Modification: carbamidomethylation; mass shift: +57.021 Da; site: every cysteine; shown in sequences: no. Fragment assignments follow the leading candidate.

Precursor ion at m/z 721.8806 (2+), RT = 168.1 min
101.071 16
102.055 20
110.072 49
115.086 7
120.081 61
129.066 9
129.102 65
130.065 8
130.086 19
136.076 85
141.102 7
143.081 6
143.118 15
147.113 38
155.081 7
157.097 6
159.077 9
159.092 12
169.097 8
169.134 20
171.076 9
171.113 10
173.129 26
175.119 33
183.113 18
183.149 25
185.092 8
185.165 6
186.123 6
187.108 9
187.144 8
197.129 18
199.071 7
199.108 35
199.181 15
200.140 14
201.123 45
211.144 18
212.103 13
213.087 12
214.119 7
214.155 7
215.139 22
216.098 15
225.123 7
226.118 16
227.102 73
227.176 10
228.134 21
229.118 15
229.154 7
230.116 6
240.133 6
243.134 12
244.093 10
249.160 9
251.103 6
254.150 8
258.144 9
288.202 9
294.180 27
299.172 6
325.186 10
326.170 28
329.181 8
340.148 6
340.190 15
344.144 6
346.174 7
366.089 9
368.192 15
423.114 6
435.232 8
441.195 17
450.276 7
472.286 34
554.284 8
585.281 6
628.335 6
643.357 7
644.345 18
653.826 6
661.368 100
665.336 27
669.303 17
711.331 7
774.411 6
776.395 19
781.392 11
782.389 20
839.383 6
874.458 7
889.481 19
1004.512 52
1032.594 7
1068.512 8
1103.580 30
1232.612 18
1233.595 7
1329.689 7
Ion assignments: 661.37 is y6; 129.10 is y1-H2O; 120.08 is imm F; 1004.51 is y9; 147.11 is y1; 1103.58 is y10; 326.17 is internal PEV; 294.18 is y2; 665.34 is y12++; 183.15 is a2; 102.06 is imm E; 782.39 is b7; 130.09 is y1-NH3; 776.40 is y7; 889.48 is y8; 1232.61 is y11; 211.14 is b2; 644.35 is y6-NH3; 368.19 is internal PNGV; 340.19 is b3; 554.28 is b5; 1329.69 is y12; 450.28 is y4; 344.14 is internal EVD
Candidate: IPEVDLDPNGVFK
How sure: 0.99
Could also be: none
Modifications: none
Monoisotopic mass: 1441.7453 Da
Explained intensity: 39%
Cleavages seen: 10 of 12
From protein: 14 kDa phosphohistidine phosphatase isoform X1 (phpt1, A0AC58I8L7)
Location: 9-21
Protein's organism: Danio rerio
Order not shown by the fragments: P8-N9, G10-V11

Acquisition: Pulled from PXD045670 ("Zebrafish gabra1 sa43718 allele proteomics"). The sample was taken from Danio rerio. The sample: material: whole brain homogenate. Digestion of the proteins employed trypsin. For these measurements the instrument was Q Exactive.